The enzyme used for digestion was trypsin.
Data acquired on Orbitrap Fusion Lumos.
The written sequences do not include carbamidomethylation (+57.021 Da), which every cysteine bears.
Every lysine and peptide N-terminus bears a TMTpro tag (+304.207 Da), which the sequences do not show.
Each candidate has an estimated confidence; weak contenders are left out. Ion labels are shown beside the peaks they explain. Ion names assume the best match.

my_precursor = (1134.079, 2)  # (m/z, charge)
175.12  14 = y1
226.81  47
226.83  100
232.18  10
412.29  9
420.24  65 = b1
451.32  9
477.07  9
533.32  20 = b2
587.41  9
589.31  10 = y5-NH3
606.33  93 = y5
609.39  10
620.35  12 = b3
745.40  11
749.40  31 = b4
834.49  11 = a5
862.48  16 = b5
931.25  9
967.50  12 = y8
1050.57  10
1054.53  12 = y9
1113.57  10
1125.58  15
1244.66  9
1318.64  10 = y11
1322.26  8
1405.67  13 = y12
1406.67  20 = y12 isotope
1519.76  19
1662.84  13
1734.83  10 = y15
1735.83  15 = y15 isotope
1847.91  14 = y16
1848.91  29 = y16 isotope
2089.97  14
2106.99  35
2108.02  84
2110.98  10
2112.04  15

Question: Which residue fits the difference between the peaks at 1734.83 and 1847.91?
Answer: The gap is 113.08, which matches leucine or isoleucine (L/I), residue mass 113.08.

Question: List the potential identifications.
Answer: DLSELSTYSFVDNVAFR
Reliability: high